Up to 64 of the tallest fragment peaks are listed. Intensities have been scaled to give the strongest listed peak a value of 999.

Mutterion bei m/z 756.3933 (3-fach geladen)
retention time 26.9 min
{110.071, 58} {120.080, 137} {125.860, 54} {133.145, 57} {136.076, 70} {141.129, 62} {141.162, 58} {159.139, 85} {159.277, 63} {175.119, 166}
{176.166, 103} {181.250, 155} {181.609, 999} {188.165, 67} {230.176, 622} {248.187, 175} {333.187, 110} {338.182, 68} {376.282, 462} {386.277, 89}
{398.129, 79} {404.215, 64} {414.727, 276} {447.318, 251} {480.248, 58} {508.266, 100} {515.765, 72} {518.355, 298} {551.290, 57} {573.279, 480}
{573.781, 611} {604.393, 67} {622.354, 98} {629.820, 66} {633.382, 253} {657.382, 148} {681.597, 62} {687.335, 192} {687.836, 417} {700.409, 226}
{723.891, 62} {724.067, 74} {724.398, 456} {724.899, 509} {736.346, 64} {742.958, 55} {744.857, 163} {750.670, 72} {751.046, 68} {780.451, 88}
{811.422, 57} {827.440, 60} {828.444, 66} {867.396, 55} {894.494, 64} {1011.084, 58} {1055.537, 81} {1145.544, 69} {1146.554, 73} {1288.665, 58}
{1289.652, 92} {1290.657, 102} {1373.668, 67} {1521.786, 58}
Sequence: [+229.1629]-RPETDMADLDNFDAAK[+229.1629] (confidence 99%)
Modifications: a TMT 6/10/11-plex tag on the N-terminus and a TMT 6/10/11-plex tag on K16; Formula: C91[13C]8H157N23[15N]2O33S; Monoisotopic mass: 2266.1305 Da; Matched intensity: 38%; Backbone bonds with an ion: 12 of 15; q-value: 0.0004; Protein: Lysine--tRNA ligase, heat inducible (lysU, P0A8N6); Species: Escherichia coli; Precursor neutral mass: 2266.158 Da
Fragment matches:
b8^2 isotope	573.78
b8^2	573.28
y1	376.28
y3	518.36
b5^2	414.73
y4	633.38
y2	447.32
b10^2	687.34
immonium F	120.08
y10-H2O	1290.66
b1	386.28
y5	780.45
b8 isotope	1146.55
b7^2	515.77
b8	1145.54
b10	1373.67
b5	828.44
b9^2	629.82
y6	894.49
b6^2	480.25
b5-NH3	811.42

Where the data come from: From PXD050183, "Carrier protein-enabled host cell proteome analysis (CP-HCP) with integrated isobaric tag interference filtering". The sample analysed here came from Escherichia coli. Conditions of this sample: strain: DH5-alpha; material: cell lysate digest; medium: LB broth. The digest was prepared with trypsin. Acquired on Orbitrap Fusion with HCD.